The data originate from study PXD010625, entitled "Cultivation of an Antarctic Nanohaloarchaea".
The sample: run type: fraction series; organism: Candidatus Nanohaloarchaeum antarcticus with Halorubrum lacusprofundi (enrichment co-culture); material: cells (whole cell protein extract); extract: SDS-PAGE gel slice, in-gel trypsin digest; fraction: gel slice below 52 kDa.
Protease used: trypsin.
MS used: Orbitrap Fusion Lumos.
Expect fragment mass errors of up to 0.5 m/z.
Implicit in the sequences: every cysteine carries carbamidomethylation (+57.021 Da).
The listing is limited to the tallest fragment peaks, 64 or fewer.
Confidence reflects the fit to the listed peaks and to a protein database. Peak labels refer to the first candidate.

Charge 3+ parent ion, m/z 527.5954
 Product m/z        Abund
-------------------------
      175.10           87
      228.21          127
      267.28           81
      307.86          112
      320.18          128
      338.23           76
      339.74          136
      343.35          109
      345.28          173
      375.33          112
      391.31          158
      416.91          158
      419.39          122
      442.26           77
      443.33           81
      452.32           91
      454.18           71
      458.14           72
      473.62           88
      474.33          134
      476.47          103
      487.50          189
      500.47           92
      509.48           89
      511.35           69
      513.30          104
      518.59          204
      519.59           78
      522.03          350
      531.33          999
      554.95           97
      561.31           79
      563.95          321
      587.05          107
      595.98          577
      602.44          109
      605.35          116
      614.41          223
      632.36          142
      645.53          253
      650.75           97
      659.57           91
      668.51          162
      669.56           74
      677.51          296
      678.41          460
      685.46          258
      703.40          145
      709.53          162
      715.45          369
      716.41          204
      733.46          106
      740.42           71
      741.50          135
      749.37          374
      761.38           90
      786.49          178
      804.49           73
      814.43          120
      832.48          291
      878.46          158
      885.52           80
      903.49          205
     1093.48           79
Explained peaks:
y(1) +R 175.10
y(3) +AV 345.28
y(4) +E 474.33
y(5) +G 531.33
y(6) +M[+15.9949] 678.41
y(6)++ 339.74
y(7) +A 749.37
y(7)++ 375.33
y(8) +E 878.46
y(11) +GSA 1093.48
y(12)++ +P 595.98
y(13)++ +Y 677.51
y(14)++ +K 741.50
b(2) +VK 228.21
b(3) +Y 391.31
b(6) +PGS 632.36
b(7) +A 703.40
b(8) +E 832.48
b(8)++ 416.91
b(9) +A 903.49
b(9)++ 452.32
y(5)-H2O 513.30
y(13)-H2O++ 668.51
b(6)-H2O 614.41
b(7)-H2O 685.46
b(7)-H2O++ 343.35
b(8)-H2O 814.43
b(9)-H2O 885.52
b(9)-H2O++ 443.33
b(13)-H2O++ 645.53
a(8) 804.49
prec-H2O+++ 522.03
Top candidate: VKYPGSAEAM[+15.9949]GEAVR, almost certain
PTMs: oxidation on M10
Error: -1.3 ppm
Explained intensity: 64%
Bond coverage: 12 of 14
Precursor neutral mass: 1579.764 Da